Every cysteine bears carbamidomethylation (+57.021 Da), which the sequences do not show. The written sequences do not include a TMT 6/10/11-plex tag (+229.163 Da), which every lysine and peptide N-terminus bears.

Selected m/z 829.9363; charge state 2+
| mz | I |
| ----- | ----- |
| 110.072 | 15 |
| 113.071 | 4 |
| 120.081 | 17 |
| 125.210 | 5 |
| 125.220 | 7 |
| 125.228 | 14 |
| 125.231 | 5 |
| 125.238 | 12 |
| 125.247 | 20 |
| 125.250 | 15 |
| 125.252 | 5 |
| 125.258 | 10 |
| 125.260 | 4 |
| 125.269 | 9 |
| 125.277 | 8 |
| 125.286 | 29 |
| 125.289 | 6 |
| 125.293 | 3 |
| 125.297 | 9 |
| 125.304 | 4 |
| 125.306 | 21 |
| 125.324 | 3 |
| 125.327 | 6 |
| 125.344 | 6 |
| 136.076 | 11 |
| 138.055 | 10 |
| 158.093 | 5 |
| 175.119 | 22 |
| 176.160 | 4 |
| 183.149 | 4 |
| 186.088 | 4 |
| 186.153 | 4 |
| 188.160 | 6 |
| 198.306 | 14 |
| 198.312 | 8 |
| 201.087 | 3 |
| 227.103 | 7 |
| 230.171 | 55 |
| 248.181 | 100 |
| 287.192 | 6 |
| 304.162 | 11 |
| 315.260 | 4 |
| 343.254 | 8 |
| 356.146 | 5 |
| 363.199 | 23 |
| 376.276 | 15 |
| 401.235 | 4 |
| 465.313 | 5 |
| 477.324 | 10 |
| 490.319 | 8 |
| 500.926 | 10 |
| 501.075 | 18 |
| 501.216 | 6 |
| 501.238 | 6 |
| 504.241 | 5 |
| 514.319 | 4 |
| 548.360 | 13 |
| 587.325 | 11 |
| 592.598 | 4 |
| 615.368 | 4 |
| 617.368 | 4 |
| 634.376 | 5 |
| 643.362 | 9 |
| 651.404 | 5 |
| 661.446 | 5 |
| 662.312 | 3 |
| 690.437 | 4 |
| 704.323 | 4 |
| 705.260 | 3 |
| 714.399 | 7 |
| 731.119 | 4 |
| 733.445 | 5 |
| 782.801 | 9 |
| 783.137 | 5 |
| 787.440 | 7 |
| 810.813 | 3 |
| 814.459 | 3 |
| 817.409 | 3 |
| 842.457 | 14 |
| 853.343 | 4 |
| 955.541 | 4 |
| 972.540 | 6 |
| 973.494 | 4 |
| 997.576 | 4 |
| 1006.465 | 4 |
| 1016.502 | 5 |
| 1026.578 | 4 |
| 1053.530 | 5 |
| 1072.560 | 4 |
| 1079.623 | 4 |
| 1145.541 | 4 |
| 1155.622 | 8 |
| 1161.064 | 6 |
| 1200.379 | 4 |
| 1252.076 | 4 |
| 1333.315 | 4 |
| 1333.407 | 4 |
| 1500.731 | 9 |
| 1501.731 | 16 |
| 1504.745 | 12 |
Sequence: GNLEAQIAEAEER, 0.90
Modifications: only the fixed ones | Formula: C66[13C]4H116N19[15N]O26 | Monoisotopic mass: 1657.8474 Da | Mass error: +6.4 ppm | Intensity explained: 20% | Bond coverage: 11 of 12 | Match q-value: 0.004 | Protein's organism: Gadus morhua | Precursor neutral mass: 1657.858 Da
Marked peaks: {"158.09": "y1-NH3+", "175.12": "y1+", "230.17": "whole tag", "287.19": "b1+", "304.16": "y2+", "401.24": "b2+", "504.24": "y4+", "514.32": "b3+", "615.37": "a4+", "643.36": "b4+", "704.32": "y6+", "714.40": "b5+", "814.46": "a6+", "817.41": "y7+", "842.46": "b6+", "955.54": "b7+", "1016.50": "y9+", "1026.58": "b8+", "1145.54": "y10+", "1155.62": "b9+"}

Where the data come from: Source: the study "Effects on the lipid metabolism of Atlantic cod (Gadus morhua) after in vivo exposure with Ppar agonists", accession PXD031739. Species of origin: Gadus morhua. Liver lysed in urea, trypsin digested, TMT 10-plex labelled, high-pH reversed-phase fractionated into 8 fractions, 2-hour nano-LC gradient, Q Exactive HF. Recorded for this sample: material: liver. enzyme=trypsin. Frag. method: HCD.